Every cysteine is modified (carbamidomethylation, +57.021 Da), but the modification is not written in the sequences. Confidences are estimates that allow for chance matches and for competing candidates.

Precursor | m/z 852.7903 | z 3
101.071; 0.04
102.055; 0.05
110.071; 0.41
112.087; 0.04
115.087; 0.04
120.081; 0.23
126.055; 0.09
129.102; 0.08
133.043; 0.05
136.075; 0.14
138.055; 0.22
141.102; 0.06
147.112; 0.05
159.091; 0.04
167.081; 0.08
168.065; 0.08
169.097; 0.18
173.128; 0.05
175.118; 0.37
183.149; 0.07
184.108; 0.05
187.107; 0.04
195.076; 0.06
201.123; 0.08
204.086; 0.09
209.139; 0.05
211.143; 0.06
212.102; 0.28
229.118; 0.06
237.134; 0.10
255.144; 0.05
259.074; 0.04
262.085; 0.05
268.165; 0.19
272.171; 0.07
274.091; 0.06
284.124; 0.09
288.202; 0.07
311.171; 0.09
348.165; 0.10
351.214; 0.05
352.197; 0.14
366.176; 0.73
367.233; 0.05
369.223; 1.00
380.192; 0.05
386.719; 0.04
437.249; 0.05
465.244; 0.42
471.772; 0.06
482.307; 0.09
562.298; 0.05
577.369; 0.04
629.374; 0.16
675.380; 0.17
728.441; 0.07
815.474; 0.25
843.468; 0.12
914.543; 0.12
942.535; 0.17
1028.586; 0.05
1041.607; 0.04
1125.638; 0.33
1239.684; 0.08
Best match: DLHVPIPAVVEM(ox)NPNVSVFIPPR (confidence 0.99)
Modified residues: oxidation on M12
Formula: C117H186N30O32S
Calculated monoisotopic mass: 2555.3570 Da
Precursor mass error: -3.1 ppm
Matched intensity: 83%
Bond coverage: 20 of 22
Ions assigned: imm. E = 102.06 | imm. H = 110.07 | imm. R-NH3 = 112.09 | imm. F = 120.08 | internal PA-CO = 141.10 | internal PA = 169.10 | y_1 = 175.12 | internal PI-CO = 183.15 | internal NP-CO = 184.11 | internal VS = 187.11 | a_2 = 201.12 | internal HV-CO = 209.14 | internal PI = 211.14 | internal NP = 212.10 | b_2 = 229.12 | internal HV = 237.13 | y_2-NH3 = 255.14 | internal M(ox)N = 262.09 | internal PAV = 268.17 | y_2 = 272.17 | internal PNV = 311.17 | b_3-H2O = 348.17 | y_3-H2O = 351.21 | y_3-NH3 = 352.20 | b_3 = 366.18 | internal PAVV = 367.23 | y_3 = 369.22 | b_7 2+ = 386.72 | a_4 = 437.25 | b_4 = 465.24 | b_9 2+ = 471.77 | y_4 = 482.31 | b_5 = 562.30 | internal PIPAVV = 577.37 | y_5 = 629.37 | b_6 = 675.38 | y_6 = 728.44 | y_7 = 815.47 | b_8 = 843.47 | y_8 = 914.54 | b_9 = 942.54 | y_9 = 1028.59 | b_10 = 1041.61 | y_10 = 1125.64 | y_11 = 1239.68

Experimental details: Species sampled: Rattus norvegicus. Sample conditions: method: nanoLC-MS/MS, data-dependent acquisition, label-free. Enzymatic digestion was performed using trypsin.